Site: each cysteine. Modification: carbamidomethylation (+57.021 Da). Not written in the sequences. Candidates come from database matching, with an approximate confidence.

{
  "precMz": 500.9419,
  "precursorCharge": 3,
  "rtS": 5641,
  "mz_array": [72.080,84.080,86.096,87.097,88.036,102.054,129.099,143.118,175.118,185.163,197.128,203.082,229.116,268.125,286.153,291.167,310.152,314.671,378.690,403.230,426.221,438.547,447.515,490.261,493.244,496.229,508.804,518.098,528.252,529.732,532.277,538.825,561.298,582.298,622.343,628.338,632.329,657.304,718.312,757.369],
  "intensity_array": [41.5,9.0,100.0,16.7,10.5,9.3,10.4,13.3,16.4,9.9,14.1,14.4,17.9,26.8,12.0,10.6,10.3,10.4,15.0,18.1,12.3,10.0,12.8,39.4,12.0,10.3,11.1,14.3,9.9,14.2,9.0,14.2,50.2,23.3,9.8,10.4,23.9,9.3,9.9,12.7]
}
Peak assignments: [(175.118, "y1"), (403.230, "y3"), (490.261, "y4"), (561.298, "y5"), (632.329, "y6"), (268.125, "b3-H2O"), (102.054, "a1"), (229.116, "int VE"), (72.080, "Imm-V"), (86.096, "Imm-L/I")]
Proposed sequence: EGVELVELAASLDR
Confidence: high, 90%
Elemental formula: C64H109N17O24
Mass error: +13.8 ppm
Matched intensity: 49%
Bond coverage: 5 of 13
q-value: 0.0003
Protein match: Adhesin (znuA, I3R775)
Protein positions: 138-151
Organism: Haloferax mediterranei
Order not shown by the fragments: E1-L8, L12-D13

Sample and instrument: The biological material was derived from Haloferax mediterranei ATCC 33500. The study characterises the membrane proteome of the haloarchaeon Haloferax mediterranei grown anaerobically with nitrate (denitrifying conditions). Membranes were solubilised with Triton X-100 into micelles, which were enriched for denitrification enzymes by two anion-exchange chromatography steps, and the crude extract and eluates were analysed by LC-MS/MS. The sample: strain: R-4 (ATCC 33500); material: membrane fraction (detergent micelles); genotype: wild type; treatment: anaerobic with 50 mM nitrate (denitrifying); time: 6 days anaerobic incubation; medium: 20% salt water with 0.5% yeast extract; extract: Triton X-100 solubilised membrane proteins; method: reversed-phase peptide LC, positive ESI QTOF, Auto MS/MS. Proteolysis: trypsin. Tandem mass spectra were obtained by CID.